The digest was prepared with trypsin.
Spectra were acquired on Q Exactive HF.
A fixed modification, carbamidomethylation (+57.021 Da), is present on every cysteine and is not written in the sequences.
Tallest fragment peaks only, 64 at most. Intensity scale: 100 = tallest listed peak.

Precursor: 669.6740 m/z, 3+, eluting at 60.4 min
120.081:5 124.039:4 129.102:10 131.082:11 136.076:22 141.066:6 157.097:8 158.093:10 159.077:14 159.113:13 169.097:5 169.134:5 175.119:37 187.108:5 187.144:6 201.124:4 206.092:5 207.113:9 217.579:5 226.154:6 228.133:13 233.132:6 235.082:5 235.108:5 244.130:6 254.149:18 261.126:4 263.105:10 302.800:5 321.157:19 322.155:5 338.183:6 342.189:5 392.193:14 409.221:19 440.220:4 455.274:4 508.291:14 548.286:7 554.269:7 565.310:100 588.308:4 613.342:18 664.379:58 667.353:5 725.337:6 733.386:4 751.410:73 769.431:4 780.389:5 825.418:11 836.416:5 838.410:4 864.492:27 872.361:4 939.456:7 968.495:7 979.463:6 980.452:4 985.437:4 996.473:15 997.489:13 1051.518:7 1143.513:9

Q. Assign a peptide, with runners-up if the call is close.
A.
  GTLNARPDNGM[Oxidation]LSVGVAYR (prob. 99%)

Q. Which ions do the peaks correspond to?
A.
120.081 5 ?
124.039 4 ?
129.102 10 internal VG-CO
131.082 11 a2
136.076 22 imm Y
141.066 6 b2-H2O
157.097 8 internal VG
158.093 10 y1-NH3
159.077 14 b2
159.113 13 internal SV-CO
169.097 5 internal SV-H2O
169.134 5 ?
175.119 37 y1
187.108 5 internal SV
187.144 6 ?
201.124 4 internal LS
206.092 5 ?
207.113 9 internal AY-CO
217.579 5 ?
226.154 6 ?
228.133 13 internal LN
233.132 6 internal M[Oxidation]L-CO
235.082 5 ?
235.108 5 internal AY
244.130 6 internal SVG
254.149 18 b3-H2O
261.126 4 internal M[Oxidation]L
263.105 10 ?
302.800 5 ?
321.157 19 y2-NH3
322.155 5 ?
338.183 6 y2
342.189 5 internal NAR
392.193 14 y3-NH3
409.221 19 y3
440.220 4 b5-NH3
455.274 4 internal LNAR
508.291 14 y4
548.286 7 y5-NH3
554.269 7 ?
565.310 100 y5
588.308 4 ?
613.342 18 b6
664.379 58 y6
667.353 5 ?
725.337 6 ?
733.386 4 ?
751.410 73 y7
769.431 4 ?
780.389 5 ?
825.418 11 b8
836.416 5 ?
838.410 4 ?
864.492 27 y8
872.361 4 ?
939.456 7 b9
968.495 7 a10
979.463 6 b10-NH3
980.452 4 ?
985.437 4 ?
996.473 15 b10
997.489 13 ?
1051.518 7 y10-NH3
1143.513 9 b11

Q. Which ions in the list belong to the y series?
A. y1, y2, y3, y4, y5, y6, y7 and y8.